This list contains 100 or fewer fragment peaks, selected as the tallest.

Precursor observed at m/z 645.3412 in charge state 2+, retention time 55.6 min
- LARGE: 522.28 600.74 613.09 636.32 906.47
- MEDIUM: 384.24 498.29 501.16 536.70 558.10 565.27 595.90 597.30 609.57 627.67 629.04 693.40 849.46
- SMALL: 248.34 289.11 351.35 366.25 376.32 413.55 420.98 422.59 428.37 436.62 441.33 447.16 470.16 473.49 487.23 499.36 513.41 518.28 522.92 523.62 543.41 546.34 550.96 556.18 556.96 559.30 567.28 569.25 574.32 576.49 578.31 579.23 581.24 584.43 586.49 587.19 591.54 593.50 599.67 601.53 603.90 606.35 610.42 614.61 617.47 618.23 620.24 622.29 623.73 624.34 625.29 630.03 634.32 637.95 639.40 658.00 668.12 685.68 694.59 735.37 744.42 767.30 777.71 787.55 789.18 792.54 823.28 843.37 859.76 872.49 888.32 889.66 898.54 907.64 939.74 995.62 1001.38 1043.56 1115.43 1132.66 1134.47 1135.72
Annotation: 366.25: b3-H2O, 384.24: b3, 441.33: b4, 498.29: b5, 499.36: b5+i, 522.28: y10(2+), 595.90: y11(2+), 597.30: b6, 622.29: y5, 636.32: precursor-H2O(2+), 693.40: y6, 694.59: y6+i, 767.30: b8, 849.46: y8, 906.47: y9, 907.64: y9+i, 1043.56: y10
Best match: VFHGGVAVSNFR
Match confidence: 0.99
Calculated monoisotopic mass: 1288.6677 Da; Backbone bonds with an ion: 8 of 11; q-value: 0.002; Taxon: Paratrimastix pyriformis; Neutral mass: 1288.668 Da

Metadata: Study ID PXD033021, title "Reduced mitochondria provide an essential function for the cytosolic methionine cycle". In terms of species, the sample is from Paratrimastix pyriformis. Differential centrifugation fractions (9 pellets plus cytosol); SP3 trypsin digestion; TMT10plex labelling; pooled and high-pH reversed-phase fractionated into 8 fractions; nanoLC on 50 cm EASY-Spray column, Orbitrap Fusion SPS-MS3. The sample: material: cells; tmt channels: differential centrifugation subcellular fractions (LOPIT). The protease used was trypsin. The spectra come from Orbitrap Fusion, and fragmentation was by CID. Fragment m/z values are accurate only to about 0.5.